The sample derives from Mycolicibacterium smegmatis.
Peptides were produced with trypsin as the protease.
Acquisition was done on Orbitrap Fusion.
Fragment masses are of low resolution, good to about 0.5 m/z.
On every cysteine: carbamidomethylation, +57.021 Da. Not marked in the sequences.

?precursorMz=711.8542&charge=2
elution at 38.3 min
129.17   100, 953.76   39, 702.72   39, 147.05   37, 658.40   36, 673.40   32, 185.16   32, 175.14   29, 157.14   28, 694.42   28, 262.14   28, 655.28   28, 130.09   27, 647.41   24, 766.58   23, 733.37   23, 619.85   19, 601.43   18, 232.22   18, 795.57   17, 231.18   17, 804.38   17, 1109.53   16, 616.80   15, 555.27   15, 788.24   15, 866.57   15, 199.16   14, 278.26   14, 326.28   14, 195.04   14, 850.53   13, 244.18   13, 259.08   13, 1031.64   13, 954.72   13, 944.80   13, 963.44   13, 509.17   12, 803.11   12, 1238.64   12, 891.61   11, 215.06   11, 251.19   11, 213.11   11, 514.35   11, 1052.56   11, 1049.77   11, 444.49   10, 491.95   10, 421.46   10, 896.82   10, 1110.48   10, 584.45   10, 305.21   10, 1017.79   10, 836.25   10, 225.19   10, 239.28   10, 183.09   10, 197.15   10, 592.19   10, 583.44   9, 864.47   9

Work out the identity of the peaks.
129.17: y1-H2O
147.05: y1
157.14: a2
185.16: b2
244.18: y2-H2O
262.14: y2
555.27: y10(2+)
601.43: y5
619.85: y11(2+)
658.40: y6
702.72: prec-H2O(2+)
795.57: y7
804.38: b8-H2O
866.57: y8
1052.56: y9
1109.53: y10
1110.48: y10 13C
1238.64: y11

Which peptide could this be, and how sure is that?
#1 IAEGWAHGPEIDK	99%

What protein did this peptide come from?
Short-chain dehydrogenase/reductase SDR (MSMEI_5838, I7GF94), residues 260 to 272.

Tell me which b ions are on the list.
b2.

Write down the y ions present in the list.
y1, y2, y5, y6, y7, y8, y9, y10 and y11.